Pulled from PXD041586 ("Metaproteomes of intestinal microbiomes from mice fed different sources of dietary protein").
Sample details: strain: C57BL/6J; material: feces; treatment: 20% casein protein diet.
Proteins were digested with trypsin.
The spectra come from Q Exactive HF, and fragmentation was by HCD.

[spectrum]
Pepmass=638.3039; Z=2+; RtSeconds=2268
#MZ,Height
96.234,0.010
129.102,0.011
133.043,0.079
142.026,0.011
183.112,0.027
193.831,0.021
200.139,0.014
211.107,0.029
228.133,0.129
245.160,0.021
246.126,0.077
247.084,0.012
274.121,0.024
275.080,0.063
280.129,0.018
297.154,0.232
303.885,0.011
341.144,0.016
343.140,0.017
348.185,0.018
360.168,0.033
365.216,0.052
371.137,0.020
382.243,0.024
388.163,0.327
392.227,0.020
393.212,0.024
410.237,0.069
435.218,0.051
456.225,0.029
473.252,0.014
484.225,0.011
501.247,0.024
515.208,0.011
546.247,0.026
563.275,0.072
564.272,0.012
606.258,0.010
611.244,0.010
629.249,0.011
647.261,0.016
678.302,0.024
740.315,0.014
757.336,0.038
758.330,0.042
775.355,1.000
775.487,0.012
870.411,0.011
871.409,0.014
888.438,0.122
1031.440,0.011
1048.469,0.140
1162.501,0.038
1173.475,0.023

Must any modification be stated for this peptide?
Yes, carbamidomethylation on C3.

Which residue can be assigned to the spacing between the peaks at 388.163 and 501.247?
The difference is 113.084, which corresponds to leucine or isoleucine (L/I), residue mass 113.084.

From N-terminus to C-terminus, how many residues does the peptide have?
Residue count: 11.

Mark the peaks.
- y3, 348.185
- y4, 435.218
- y5, 563.275
- y6, 678.302
- y7, 775.355
- y8, 888.438
- y9, 1048.469
- y10, 1162.501
- b2, 228.133
- b3, 388.163
- b4, 501.247
- y1-H2O, 129.102
- y5-NH3, 546.247
- y7-NH3, 758.330
- y8-NH3, 871.409
- y9-NH3, 1031.440
- b2-NH3, 211.107
- b3-NH3, 371.137
- b4-NH3, 484.225
- a2, 200.139
- a3, 360.168
- a4, 473.252
- internal C(cam)I-CO, 246.126
- internal NC(cam)-CO, 247.084
- internal C(cam)I, 274.121
- internal NC(cam), 275.080
- internal PDQ, 341.144
- internal PDQSS, 515.208
- internal PDQSSN, 629.249
- imm C(cam), 133.043

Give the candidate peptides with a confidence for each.
INC(cam)IPDQSSNK
Conf.: near certain, 99%

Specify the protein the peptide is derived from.
Sucrase-isomaltase, intestinal (Mgam, A0A571BF69, Mus musculus), residues 74 to 84.

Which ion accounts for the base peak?
m/z 775.355 corresponds to y7, i.e. the last 7 residues (PDQSSNK), charge 1+.

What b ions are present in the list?
b2, b3 and b4.

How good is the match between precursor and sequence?
Theory gives m/z 638.3035; the error is then +0.6 ppm.